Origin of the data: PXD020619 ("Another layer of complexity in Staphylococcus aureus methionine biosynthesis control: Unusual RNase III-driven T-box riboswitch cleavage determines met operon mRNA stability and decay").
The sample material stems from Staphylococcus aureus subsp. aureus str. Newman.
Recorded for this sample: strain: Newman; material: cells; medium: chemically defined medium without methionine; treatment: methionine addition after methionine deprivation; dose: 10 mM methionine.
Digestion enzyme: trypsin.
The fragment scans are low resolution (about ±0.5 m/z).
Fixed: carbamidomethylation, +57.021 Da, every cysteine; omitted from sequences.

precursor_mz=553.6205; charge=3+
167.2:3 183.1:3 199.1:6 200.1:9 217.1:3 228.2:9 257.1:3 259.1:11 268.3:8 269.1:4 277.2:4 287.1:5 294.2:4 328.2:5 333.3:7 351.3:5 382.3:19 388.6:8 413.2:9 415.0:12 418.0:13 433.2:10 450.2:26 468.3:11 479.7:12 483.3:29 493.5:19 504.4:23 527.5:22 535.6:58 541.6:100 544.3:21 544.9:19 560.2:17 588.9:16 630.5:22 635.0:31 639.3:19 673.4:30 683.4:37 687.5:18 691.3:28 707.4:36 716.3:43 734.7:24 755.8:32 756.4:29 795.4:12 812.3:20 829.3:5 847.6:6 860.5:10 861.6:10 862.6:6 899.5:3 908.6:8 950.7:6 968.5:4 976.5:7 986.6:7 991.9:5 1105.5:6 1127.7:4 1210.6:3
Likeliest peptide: NINAFLSSEEATNLK[+8.0142] - confident
Mods: a heavy SILAC label on K15 | Precursor error: -0.4 ppm | Stretches of unproven order: N1-I2, N3-A4, S8-E9, L14-K15
Peak assignments: a2 = 200.1, b2 = 228.2, y2 = 268.3, y3 = 382.3, b4 = 413.2, y8 2+ = 450.2, b9-H2O 2+ = 479.7, y4 = 483.3, b10-H2O 2+ = 544.3, b5 = 560.2, b11 2+ = 588.9, b12-H2O 2+ = 630.5, b12 2+ = 639.3, b6 = 673.4, y6 = 683.4, b13-H2O 2+ = 687.5, y13-H2O 2+ = 707.4, y13 2+ = 716.3, y7-NH3 = 795.4, y8 = 899.5, y9-H2O = 968.5, b9 = 976.5, y9 = 986.6, b10 = 1105.5